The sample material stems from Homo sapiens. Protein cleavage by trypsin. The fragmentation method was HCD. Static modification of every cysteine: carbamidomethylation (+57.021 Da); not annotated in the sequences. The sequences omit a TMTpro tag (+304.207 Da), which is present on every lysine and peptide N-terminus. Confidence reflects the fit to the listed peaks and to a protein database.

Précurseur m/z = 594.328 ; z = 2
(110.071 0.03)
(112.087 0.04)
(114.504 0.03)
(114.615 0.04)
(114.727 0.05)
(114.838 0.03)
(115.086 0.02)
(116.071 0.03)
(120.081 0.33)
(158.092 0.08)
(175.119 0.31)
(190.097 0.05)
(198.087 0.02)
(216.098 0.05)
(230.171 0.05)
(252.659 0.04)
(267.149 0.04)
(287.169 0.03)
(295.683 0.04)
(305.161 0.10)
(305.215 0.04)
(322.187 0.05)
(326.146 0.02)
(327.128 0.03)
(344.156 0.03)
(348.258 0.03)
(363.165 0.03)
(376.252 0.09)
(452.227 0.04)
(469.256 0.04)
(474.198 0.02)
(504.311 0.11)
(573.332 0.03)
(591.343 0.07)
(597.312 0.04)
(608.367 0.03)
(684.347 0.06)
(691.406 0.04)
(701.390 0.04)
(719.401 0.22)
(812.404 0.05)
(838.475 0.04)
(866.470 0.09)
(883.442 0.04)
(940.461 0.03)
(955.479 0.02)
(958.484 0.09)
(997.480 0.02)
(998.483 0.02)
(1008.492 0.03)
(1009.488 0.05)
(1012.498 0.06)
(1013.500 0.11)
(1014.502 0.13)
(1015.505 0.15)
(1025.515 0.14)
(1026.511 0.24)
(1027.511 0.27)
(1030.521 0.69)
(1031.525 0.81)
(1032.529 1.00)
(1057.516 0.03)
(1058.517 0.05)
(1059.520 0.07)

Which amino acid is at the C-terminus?
Arginine, R.

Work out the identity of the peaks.
imm R-NH3 = 112.09 | imm F = 120.08 | y1-NH3 = 158.09 | y1 = 175.12 | y2-NH3 = 305.16 | whole tag = 305.22 | y2 = 322.19 | internal QSQ-H2O = 326.15 | internal QSQ = 344.16 | a1 = 348.26 | internal SQF = 363.17 | b1 = 376.25 | y3-NH3 = 452.23 | y3 = 469.26 | b2 = 504.31 | b3-H2O = 573.33 | b3 = 591.34 | y4 = 597.31 | y5 = 684.35 | a4 = 691.41 | b4-H2O = 701.39 | b4 = 719.40 | y6 = 812.40 | a5 = 838.48 | b5 = 866.47

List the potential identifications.
AQSQFFR
How sure: secure, 99%
Other possibilities: none found

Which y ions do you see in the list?
y1, y2, y3, y4, y5 and y6.

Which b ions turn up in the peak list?
b1, b2, b3, b4 and b5.

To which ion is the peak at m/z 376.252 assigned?
m/z 376.252: b1, the first residue (A), charge 1+.

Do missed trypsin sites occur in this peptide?
None present.